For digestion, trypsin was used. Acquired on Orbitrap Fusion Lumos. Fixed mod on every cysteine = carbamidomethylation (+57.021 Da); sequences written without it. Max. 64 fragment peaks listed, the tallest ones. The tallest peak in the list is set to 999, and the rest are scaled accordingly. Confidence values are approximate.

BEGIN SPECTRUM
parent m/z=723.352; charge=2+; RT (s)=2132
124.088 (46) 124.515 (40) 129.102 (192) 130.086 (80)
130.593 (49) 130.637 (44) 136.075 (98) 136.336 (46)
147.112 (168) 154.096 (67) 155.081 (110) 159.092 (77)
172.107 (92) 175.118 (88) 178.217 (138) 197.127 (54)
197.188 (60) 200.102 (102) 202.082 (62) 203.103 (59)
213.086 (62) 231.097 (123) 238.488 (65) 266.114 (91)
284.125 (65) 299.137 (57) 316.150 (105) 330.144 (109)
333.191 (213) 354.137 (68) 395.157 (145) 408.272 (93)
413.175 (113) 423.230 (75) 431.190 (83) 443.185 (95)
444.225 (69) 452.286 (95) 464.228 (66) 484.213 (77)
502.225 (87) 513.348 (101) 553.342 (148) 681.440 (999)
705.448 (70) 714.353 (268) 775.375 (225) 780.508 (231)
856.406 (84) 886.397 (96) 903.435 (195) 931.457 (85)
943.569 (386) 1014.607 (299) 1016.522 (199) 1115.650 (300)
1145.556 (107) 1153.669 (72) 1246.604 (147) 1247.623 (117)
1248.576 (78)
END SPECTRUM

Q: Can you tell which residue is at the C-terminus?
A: K = lysine.

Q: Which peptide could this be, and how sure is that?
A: QATELQNQAEWK
Probability correct: 0.99
Runners-up: none found

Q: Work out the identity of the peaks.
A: 714.353 is parent-H2O(2+), 775.375 is y6, 333.191 is y2, 1016.522 is y8, 903.435 is y7, 129.102 is y1-H2O, 147.112 is y1, 1246.604 is y10, 1145.556 is y9, 200.102 is b2, 886.397 is y7-NH3, 443.185 is int. NQAE, 172.107 is a2, 130.086 is y1-NH3, 159.092 is immonium W, 444.225 is y3-H2O, 284.125 is b3-NH3

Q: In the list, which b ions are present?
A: b2.

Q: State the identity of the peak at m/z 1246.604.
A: m/z 1246.604: y10, the last 10 residues (TELQNQAEWK), charge 1+.

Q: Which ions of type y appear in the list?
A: y1, y2, y6, y7, y8, y9 and y10.

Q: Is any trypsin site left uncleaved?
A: None were missed.